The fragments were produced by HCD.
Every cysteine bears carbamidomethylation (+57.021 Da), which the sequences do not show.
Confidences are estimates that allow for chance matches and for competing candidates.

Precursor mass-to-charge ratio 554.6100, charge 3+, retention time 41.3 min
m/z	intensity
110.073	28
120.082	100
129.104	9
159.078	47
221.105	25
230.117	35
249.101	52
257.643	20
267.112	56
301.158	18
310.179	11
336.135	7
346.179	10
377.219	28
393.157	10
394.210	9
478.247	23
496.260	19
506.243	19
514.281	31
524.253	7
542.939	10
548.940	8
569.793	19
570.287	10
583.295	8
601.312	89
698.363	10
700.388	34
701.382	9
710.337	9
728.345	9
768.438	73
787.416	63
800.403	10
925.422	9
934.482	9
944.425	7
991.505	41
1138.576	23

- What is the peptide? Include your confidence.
  EHSGIFGFSVSHTTR, 99%

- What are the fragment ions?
  377.219 (y3); 514.281 (y4); 257.643 (y4++); 601.312 (y5); 301.158 (y5++); 700.388 (y6); 787.416 (y7); 394.210 (y7++); 934.482 (y8); 991.505 (y9); 496.260 (y9++); 1138.576 (y10); 569.793 (y10++); 698.363 (y13++); 267.112 (b2); 524.253 (b5); 728.345 (b7); 249.101 (b2-H2O); 336.135 (b3-H2O); 393.157 (b4-H2O); 506.243 (b5-H2O); 710.337 (b7-H2O); 548.940 (parent-NH3+++); 110.073 (imm H); 120.082 (imm F)

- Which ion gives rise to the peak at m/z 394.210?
  The peak at m/z 394.210 is y7++: the last 7 residues (SVSHTTR), charge 2+.

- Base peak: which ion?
  Peak m/z 120.082 -> imm F: the immonium ion of phenylalanine.